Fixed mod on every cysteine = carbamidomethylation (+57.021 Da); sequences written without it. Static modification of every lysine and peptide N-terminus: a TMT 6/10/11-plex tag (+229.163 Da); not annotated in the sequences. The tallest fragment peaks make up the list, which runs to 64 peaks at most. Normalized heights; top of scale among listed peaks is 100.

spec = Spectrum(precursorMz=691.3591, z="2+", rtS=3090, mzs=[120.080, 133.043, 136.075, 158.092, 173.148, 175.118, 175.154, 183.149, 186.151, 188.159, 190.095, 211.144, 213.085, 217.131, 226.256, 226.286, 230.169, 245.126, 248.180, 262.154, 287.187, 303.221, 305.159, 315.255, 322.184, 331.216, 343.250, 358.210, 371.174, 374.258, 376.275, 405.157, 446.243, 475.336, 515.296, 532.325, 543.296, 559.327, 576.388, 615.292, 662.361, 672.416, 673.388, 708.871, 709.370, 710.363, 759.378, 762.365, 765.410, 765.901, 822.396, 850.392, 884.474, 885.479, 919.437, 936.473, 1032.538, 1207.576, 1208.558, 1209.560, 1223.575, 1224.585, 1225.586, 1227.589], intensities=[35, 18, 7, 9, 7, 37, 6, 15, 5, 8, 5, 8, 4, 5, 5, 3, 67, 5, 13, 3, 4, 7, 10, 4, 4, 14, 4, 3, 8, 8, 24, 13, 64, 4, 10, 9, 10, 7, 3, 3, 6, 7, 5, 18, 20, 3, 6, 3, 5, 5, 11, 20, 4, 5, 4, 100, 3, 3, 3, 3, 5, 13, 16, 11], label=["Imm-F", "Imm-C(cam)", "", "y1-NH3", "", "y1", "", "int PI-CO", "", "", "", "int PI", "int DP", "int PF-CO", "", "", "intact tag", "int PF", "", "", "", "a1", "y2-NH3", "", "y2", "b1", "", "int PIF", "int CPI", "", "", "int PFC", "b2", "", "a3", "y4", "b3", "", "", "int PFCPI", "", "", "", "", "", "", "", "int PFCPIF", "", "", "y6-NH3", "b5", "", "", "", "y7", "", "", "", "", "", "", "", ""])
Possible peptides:
#1 TDPFCPIFR: firm
Modifications: only the fixed ones | Monoisotopic mass: 1380.7063 Da | Precursor error: -1.9 ppm | Matched intensity: 65% | Source protein: P2X purinoceptor 4 (P2RX4, Q99571) | Location: 223-231 | Organism: Homo sapiens | Precursor neutral mass: 1380.704 Da

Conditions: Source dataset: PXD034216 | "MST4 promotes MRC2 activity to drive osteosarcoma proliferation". The sample was taken from Homo sapiens. Experimental condition: strain: SaOS-2; material: osteosarcoma cells; tmt mix: MST4 overexpression and empty vector control, three replicates each. Digestion protease: trypsin. MS/MS on Orbitrap Fusion, fragmentation by HCD.